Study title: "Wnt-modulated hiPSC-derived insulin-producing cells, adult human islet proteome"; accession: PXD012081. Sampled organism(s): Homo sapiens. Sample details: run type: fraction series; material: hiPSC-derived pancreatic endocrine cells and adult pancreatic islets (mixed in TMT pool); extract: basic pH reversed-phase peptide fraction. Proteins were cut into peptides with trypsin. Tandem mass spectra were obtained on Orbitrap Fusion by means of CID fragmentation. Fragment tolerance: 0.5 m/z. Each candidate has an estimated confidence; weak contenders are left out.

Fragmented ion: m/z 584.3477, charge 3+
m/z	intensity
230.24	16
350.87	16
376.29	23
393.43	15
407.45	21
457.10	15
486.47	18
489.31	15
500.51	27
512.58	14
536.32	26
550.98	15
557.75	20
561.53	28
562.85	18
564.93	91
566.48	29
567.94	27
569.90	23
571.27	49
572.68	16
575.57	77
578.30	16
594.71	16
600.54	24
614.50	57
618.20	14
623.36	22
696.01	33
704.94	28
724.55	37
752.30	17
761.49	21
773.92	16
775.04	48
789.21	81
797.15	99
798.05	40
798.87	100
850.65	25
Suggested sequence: (tmt)-IK(tmt)LWEVYGER
Confidence: 0.99
Also possible: -
Mods: a TMT 6/10/11-plex tag on the N-terminus and a TMT 6/10/11-plex tag on K2
Elemental formula: C77[13C]8H133N17[15N]2O20
Theoretical neutral mass: 1750.0183 Da
Precursor error: +1.7 ppm
Intensity explained: 33%
Bonds covered: 9 of 9
From protein: Pre-mRNA-processing factor 17 (CDC40, O60508)
Location: 313-322
Residues whose order the peaks leave open: none
Fragment annotation:
mz,ion
350.87,b2++
407.45,b3++
500.51,b4++
564.93,b5++
614.50,b6++
623.36,y5
696.01,b7++
704.94,y9++
724.55,b8++
752.30,y6
789.21,b9++